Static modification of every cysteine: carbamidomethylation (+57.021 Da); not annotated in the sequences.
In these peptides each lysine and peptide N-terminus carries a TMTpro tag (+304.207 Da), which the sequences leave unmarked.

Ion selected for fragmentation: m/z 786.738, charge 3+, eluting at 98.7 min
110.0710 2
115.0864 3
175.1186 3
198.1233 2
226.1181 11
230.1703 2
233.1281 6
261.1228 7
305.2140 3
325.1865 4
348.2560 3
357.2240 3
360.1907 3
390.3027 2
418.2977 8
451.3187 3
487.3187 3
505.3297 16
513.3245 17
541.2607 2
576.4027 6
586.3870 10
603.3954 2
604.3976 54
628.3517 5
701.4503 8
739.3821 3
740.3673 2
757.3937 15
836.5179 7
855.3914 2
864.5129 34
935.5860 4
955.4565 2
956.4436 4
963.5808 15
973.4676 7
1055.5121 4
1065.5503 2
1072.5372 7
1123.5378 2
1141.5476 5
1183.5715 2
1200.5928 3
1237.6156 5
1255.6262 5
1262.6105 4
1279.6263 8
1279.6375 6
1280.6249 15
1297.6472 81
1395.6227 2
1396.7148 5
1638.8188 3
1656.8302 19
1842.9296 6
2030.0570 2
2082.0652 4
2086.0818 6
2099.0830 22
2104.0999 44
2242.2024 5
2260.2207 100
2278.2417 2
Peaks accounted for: 1297.6472 [y11-H3PO4], 604.3976 [b3], 864.5129 [b5], 1656.8302 [y14-H3PO4], 513.3245 [y4-H3PO4], 505.3297 [b2], 963.5808 [b6], 757.3937 [y6-H3PO4], 226.1181 [internal-PQ], 586.3870 [b3-H2O], 701.4503 [b4], 418.2977 [b1], 973.4676 [y8-H3PO4], 261.1228 [internal-PY], 1072.5372 [y9-H3PO4], 836.5179 [a5], 1842.9296 [y16-H3PO4], 576.4027 [a3], 233.1281 [internal-PY-CO], 1396.7148 [y12-H3PO4], 628.3517 [y5-H3PO4], 325.1865 [internal-VPQ], 935.5860 [a6], 1200.5928 [y10-H3PO4], 357.2240 [y3-H3PO4], 487.3187 [b2-H2O], 305.2140 [whole tag], 175.1186 [y1], 360.1907 [internal-VPY], 390.3027 [a1], 541.2607 [internal-PQVTD], 1395.6227 [y11], 198.1233 [internal-PQ-CO]
Interpretation: LSVPYVPQVTDEDRLS(ph)R
Probability: 0.99
Intensity explained: 58% | From protein: EFR3 homolog A (Efr3a, A0ABK0LXL3) | Position in protein: 704-720 | Organism: Rattus norvegicus | Measured neutral mass: 2357.192 Da | Residues the ladder does not order: P7-S16

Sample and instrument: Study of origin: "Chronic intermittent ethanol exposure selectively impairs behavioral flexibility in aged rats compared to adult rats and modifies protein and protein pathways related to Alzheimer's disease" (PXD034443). This one is from Rattus norvegicus. The sample: material: hippocampus; time: aged (70 weeks old at start); extract: phosphopeptide enrichment; tmt mix: ethanol gavage and water gavage rats; fraction: 4. The digestion used trypsin. Spectrometer: Q Exactive HF.